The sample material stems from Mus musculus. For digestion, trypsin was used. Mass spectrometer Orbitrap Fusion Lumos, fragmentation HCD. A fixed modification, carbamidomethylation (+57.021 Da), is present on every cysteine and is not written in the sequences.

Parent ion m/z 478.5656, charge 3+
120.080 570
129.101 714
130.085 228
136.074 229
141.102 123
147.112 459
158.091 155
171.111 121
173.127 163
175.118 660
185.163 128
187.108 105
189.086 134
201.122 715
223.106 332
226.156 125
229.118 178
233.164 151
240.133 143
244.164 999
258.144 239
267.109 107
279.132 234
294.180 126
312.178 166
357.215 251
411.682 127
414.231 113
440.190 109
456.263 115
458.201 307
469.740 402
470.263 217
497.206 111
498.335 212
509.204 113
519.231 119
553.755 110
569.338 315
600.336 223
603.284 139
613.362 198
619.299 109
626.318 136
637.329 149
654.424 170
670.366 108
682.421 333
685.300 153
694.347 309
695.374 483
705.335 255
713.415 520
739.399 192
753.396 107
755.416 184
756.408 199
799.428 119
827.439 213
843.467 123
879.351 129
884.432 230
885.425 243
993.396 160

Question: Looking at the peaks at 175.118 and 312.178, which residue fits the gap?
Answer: The gap amounts to 137.060; the matching residue is histidine (H) at residue mass 137.059.

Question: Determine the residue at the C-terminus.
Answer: R, that is, arginine.

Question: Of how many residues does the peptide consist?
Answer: Residue count: 12.

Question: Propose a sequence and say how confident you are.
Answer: DIVLNGHEDEHR (99%)

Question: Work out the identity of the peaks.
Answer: y1+ = 175.118 | y2+ = 312.178 | y5+ = 685.300 | y6++ = 411.682 | y7++ = 440.190 | y8+ = 993.396 | y8++ = 497.206 | y9++ = 553.755 | y10++ = 603.284 | b2+ = 229.118 | y1-NH3+ = 158.091 | a2+ = 201.122

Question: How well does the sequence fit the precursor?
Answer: Theoretical m/z 478.5638; mass error +3.8 ppm.

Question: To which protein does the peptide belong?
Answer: 3 beta-hydroxysteroid dehydrogenase/Delta 5-->4-isomerase type 3 (Hsd3b3, P26150), residues 136 to 147.